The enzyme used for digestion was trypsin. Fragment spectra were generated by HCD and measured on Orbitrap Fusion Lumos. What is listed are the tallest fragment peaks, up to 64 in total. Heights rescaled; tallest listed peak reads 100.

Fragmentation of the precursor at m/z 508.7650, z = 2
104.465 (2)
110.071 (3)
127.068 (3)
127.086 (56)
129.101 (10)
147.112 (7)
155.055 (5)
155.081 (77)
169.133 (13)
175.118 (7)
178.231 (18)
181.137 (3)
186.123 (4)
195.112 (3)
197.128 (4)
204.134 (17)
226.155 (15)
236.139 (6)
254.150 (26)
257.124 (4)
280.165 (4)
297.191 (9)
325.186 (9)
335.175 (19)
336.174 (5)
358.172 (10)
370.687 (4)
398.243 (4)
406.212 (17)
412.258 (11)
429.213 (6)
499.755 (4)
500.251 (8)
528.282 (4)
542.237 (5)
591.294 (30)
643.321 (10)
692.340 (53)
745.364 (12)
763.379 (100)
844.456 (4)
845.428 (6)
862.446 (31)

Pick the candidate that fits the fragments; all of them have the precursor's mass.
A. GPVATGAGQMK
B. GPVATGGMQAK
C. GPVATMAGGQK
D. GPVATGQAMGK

Answer: D
The number of matched b and y ions is 9 for A, 8 for B, 8 for C and 11 for D.

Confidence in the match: 99%
Fragment assignments: a2 127.086 | y1-H2O 129.101 | y1 147.112 | b2 155.081 | PV-CO internal 169.133 | y2-H2O 186.123 | PV internal 197.128 | y2 204.134 | a3 226.155 | b3-H2O 236.139 | b3 254.150 | GQA internal 257.124 | a4 297.191 | b4 325.186 | y3 335.175 | ATGQ internal 358.172 | y4 406.212 | precursor-H2O++ 499.755 | precursor-NH3++ 500.251 | y6 591.294 | y7 692.340 | y8-H2O 745.364 | y8 763.379 | y9-NH3 845.428 | y9 862.446